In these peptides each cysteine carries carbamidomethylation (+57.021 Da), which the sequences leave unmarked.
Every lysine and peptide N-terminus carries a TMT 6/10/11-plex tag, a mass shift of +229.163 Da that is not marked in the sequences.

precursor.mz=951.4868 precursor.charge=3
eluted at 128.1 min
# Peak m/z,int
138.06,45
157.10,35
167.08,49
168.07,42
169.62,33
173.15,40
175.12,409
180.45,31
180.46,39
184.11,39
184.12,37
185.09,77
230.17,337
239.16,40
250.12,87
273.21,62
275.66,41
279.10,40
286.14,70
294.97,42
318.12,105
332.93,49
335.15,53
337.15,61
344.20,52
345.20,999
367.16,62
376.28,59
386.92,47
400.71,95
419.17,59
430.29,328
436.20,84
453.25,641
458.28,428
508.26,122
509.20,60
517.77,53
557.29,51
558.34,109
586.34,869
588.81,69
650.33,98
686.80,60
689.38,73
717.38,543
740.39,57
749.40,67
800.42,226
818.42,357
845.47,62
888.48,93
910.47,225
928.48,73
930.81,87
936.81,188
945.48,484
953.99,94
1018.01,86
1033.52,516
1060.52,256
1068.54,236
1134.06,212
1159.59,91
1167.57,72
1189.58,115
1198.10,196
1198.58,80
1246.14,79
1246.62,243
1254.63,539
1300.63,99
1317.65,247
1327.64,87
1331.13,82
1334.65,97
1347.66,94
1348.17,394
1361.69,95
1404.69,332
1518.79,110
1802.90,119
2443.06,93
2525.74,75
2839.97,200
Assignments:
m/z 345.20: b1
m/z 586.34: b3
m/z 453.25: y7++
m/z 717.38: b4
m/z 1254.63: y23++
m/z 1033.52: b7
m/z 945.48: precursor-H2O+++
m/z 458.28: b2
m/z 175.12: y1
m/z 818.42: b5
m/z 230.17: tag ion
m/z 1404.69: y13-NH3
m/z 430.29: a2
m/z 1060.52: y9-NH3
m/z 1317.65: y12-NH3
m/z 1246.62: y11-NH3
m/z 1068.54: y20++
m/z 800.42: b5-H2O
m/z 910.47: y17++
m/z 1134.06: y21++
m/z 1198.10: y22++
m/z 1802.90: y17-NH3
m/z 1189.58: y22-NH3++
m/z 558.34: a3
m/z 318.12: y2-NH3
m/z 1300.63: b10-H2O
m/z 650.33: y5
m/z 953.99: y18++
m/z 888.48: y7-NH3
m/z 1159.59: y10-NH3
m/z 1018.01: y19++
m/z 436.20: y3
m/z 185.09: int(SP)
m/z 928.48: b6-H2O
m/z 689.38: a4
m/z 286.14: int(PST)
m/z 588.81: y10++
m/z 749.40: y6
m/z 419.17: y3-NH3
m/z 335.15: y2
m/z 557.29: int(PSTLSA)
m/z 167.08: int(SP-H2O)
m/z 157.10: int(VG)
Proposed sequence: DIQMTQSPSTLSASVGDRVTITCR
Probability correct: 99%
Molecular formula: C114[13C]4H203N34[15N]O42S2 | Calculated mass: 2851.4371 Da | Intensity explained: 76% | Bond coverage: 14 of 23 | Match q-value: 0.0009 | Measured neutral mass: 2851.439 Da | Residues the ladder does not order: P8-S14, V15-D17, T20-I21

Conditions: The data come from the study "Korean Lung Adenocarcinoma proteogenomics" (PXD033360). The sample derives from Homo sapiens. Experimental condition: material: lung tissue; clinical group: never-smoker lung adenocarcinoma without EGFR or ALK alteration; extract: tryptic peptides, high-pH reversed-phase fraction, global proteome; fraction: 12. enzyme=trypsin. Fragment spectra were generated by HCD and measured on Q Exactive.